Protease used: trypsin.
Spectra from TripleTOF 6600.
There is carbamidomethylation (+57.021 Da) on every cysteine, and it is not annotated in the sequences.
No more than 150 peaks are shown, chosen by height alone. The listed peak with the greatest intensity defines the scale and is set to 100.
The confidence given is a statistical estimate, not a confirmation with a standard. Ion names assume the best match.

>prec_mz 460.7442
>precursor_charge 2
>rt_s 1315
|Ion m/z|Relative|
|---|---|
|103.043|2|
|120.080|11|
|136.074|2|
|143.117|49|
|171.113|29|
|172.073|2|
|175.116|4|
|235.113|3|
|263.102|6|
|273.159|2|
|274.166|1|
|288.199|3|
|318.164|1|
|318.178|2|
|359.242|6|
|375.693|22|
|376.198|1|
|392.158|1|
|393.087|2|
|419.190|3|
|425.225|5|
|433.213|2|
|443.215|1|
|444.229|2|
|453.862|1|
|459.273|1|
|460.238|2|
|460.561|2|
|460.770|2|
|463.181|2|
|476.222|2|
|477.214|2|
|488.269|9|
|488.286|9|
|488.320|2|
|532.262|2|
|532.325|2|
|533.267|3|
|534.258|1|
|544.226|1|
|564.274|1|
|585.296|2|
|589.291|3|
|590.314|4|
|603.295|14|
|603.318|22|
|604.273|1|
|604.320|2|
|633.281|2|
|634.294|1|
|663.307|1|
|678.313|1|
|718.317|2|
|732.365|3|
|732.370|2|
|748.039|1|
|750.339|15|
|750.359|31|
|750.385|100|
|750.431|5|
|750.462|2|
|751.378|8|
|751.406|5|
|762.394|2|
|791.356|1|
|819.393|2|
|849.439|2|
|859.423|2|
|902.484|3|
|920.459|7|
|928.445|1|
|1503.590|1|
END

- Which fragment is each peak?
  - 175.116: y1 +R
- 288.199: y2 +I
- 359.242: y3 +A
- 488.286: y4 +E
- 603.318: y5 +D
- 750.385: y6 +F
- 375.693: y6^2
- 849.439: y7 +V
- 425.225: y7^2
- 171.113: b2 +AV
- 318.178: b3 +F
- 433.213: b4 +D
- 633.281: b6 +EA
- 585.296: y5-H2O
- 732.365: y6-H2O
- 143.117: a2
- 263.102: FD internal
- 463.181: FDEA internal
- 120.080: imm F
- 376.198: y6^2 iso1
- 604.320: y5 iso1

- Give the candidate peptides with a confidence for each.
  AVFDEAIR, confident

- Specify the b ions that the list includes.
  b2, b3, b4 and b6.

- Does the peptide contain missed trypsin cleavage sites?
  Missed sites: 0.

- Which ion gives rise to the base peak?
  Peak m/z 750.385 -> y6: the last 6 residues (FDEAIR), charge 1+.

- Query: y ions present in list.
  y1, y2, y3, y4, y5, y6 and y7.